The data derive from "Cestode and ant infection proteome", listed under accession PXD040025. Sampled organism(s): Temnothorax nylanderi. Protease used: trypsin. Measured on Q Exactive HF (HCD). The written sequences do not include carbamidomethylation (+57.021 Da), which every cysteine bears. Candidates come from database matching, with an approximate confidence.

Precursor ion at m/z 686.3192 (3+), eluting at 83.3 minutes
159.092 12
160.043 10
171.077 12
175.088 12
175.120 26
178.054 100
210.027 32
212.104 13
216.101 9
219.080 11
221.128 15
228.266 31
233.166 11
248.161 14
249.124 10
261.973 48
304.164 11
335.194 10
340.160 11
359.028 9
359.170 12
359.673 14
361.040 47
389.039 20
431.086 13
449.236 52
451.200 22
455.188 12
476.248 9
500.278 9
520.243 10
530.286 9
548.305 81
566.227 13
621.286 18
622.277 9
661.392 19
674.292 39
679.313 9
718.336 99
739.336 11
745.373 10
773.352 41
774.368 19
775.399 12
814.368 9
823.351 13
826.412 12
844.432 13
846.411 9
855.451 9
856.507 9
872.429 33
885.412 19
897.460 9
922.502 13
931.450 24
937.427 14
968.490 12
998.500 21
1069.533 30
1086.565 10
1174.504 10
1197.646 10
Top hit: RSDWQ[Deamidated]VVFTNGSLDGCSK 90%
PTMs: deamidation on Q5 | Monoisotopic mass: 2055.9320 Da | Precursor error: +1.8 ppm | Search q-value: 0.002 | Precursor neutral mass: 2055.936 Da | Residues whose order the peaks leave open: R1-D3, W4-Q5, F8-S12, G15-K18
Assigned peaks: 451.200: y4; 566.227: y5 +D; 679.313: y6 +L; 340.160: y6^2; 359.170: b3 +RSD; 674.292: b5 +WQ[Deamidated]; 773.352: b6 +V; 872.429: b7 +V; 844.432: a7; 159.092: imm. W